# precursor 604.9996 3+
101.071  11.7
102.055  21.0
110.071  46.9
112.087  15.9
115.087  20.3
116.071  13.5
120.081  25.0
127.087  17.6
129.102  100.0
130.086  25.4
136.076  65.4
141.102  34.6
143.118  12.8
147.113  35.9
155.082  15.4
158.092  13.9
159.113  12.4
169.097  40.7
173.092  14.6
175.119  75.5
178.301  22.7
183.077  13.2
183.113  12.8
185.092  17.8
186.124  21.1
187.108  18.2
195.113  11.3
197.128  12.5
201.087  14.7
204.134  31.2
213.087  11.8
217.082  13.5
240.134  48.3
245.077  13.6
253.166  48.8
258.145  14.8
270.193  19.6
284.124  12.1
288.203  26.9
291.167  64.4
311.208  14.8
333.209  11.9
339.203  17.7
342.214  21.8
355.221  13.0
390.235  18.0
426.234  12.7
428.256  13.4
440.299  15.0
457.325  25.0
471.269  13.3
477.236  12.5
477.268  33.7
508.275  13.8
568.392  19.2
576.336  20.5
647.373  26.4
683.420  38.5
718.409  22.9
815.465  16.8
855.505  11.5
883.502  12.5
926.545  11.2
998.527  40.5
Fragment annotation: 147.113: y1+, 204.134: y2+, 291.167: y3+, 390.235: y4+, 477.268: y5+, 576.336: y6+, 647.373: y7+, 718.409: y8+, 815.465: y9+, 270.193: b2+, 440.299: b4+, 568.392: b5+, 683.420: b6+, 342.214: b6++, 883.502: b8+, 998.527: b9+, 129.102: y1-H2O+, 130.086: y1-NH3+, 186.124: y2-H2O+, 187.108: y2-NH3+, 253.166: b2-NH3+, 127.087: b2-NH3++, 333.209: b6-H2O++, 855.505: a8+, 240.134: PAA internal, 258.145: AVS internal, 284.124: ADP internal, 339.203: PAAV internal, 426.234: PAAVS internal, 102.055: immonium E, 112.087: immonium R-NH3
ID: LRIGKDEADPAAVSVSGK
Confidence: firm
Molecular formula: C77H133N23O27
Calculated monoisotopic mass: 1811.9741 Da
Backbone bonds with an ion: 14 of 17
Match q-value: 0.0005

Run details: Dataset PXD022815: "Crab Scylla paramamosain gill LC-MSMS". Sample source (organism): Scylla paramamosain. The proteins were cleaved with trypsin. The peptide ions were fragmented by HCD; the mass spectrometer was Orbitrap Fusion Lumos.